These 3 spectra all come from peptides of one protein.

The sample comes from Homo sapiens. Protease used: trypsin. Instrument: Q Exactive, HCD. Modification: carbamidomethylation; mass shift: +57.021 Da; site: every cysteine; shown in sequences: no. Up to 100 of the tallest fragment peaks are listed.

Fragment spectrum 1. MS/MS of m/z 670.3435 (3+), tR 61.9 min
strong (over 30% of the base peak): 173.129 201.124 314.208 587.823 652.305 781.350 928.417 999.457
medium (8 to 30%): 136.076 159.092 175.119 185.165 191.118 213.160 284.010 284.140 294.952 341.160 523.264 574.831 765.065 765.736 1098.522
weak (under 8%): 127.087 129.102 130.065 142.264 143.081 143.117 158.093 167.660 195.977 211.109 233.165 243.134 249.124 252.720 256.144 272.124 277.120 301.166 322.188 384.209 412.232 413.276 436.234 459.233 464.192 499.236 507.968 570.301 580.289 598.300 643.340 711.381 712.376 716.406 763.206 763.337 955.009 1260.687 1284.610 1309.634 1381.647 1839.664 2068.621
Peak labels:
* 175.119 = y1 +R
* 322.188 = y2 +F
* 436.234 = y3 +N
* 523.264 = y4 +S
* 652.305 = y5 +Q[Deamidated]
* 781.350 = y6 +E
* 928.417 = y7 +F
* 999.457 = y8 +A
* 1098.522 = y9 +V
* 1284.610 = y10 +W
* 1381.647 = y11 +P
* 201.124 = b2 +SI
* 314.208 = b3 +I
* 413.276 = b4 +V
* 158.093 = y1-NH3
* 763.337 = y6-H2O
* 173.129 = a2
* 185.165 = int. IV-CO
* 213.160 = int. IV
* 249.124 = int. FE-CO
* 256.144 = int. PW-CO
* 277.120 = int. FE
* 284.140 = int. PW
* 341.160 = int. GPW
* 159.092 = immonium W
Proposed peptides:
#1 SIIVSAGPWVAFEQ[Deamidated]SNFR - near certain

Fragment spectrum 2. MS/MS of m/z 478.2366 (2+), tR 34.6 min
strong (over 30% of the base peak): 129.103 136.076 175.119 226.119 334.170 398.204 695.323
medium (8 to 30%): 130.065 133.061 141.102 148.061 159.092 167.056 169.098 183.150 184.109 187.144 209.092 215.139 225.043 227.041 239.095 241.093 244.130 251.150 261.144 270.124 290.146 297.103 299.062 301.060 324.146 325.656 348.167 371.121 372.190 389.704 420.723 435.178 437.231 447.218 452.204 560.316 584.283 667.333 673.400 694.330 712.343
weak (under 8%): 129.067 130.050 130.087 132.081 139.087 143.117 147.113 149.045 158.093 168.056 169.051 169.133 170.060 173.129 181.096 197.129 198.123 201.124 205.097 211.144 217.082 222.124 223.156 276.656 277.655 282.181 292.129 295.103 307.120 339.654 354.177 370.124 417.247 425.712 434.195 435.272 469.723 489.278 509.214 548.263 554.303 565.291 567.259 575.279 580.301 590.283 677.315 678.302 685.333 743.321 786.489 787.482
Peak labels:
* 148.061 = y1 +E
* 261.144 = y2 +L
* 398.204 = y3 +H
* 584.283 = y4 +W
* 712.343 = y5 +Q
* 420.723 = y6^2 +K
* 244.130 = b2 +DK
* 372.190 = b3 +Q
* 695.323 = b5 +WH
* 348.167 = b5^2
* 130.050 = y1-H2O
* 694.330 = y5-H2O
* 226.119 = b2-H2O
* 354.177 = b3-H2O
* 677.315 = b5-H2O
* 678.302 = b5-NH3
* 339.654 = b5-NH3^2
* 667.333 = a5
* 469.723 = parent-NH3^2
* 437.231 = int. WHL
* 452.204 = int. QWH
* 565.291 = int. QWHL
* 580.301 = int. KQWH
* 159.092 = immonium W
Proposed peptides:
#1 DKQWHLE - near certain

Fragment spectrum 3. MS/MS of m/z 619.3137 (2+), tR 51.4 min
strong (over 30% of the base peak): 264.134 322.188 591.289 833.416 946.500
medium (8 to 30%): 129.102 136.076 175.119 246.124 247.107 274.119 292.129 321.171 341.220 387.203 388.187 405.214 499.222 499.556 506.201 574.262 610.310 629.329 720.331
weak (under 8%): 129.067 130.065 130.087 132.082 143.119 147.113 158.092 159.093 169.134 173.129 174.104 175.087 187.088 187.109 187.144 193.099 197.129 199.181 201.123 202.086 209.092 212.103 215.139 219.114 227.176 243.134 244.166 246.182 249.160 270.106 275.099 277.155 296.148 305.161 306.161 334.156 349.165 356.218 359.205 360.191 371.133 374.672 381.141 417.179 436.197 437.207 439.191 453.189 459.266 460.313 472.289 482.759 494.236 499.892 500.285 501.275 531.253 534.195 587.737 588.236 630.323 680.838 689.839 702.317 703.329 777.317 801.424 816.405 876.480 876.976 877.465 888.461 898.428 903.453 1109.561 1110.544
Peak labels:
* 175.119 = y1 +R
* 322.188 = y2 +F
* 494.236 = y4 +GD
* 591.289 = y5 +P
* 296.148 = y5^2
* 720.331 = y6 +E
* 833.416 = y7 +L
* 946.500 = y8 +L
* 1109.561 = y9 +Y
* 292.129 = b2 +QY
* 405.214 = b3 +L
* 158.092 = y1-NH3
* 305.161 = y2-NH3
* 574.262 = y5-NH3
* 702.317 = y6-H2O
* 274.119 = b2-H2O
* 275.099 = b2-NH3
* 387.203 = b3-H2O
* 388.187 = b3-NH3
* 500.285 = b4-H2O
* 501.275 = b4-NH3
* 629.329 = b5-H2O
* 898.428 = b8-H2O
* 264.134 = a2
* 610.310 = parent-H2O^2
* 199.181 = int. LL-CO
* 215.139 = int. LE-CO
* 227.176 = int. LL
* 243.134 = int. LE
* 249.160 = int. YL-CO
* 270.106 = int. PGD
* 277.155 = int. YL
* 356.218 = int. LLE
* 417.179 = int. PGDF
* 136.076 = immonium Y
Proposed peptides:
#1 QYLLEPGDFR - near certain

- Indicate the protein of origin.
  Beta-crystallin B1 (CRYBB1, P53674).

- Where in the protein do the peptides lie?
  SIIVSAGPWVAFEQSNFR (93-110), QYLLEPGDFR (205-214), DKQWHLE (234-240).

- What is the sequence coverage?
  Of 252 residues, they cover 35 (14%).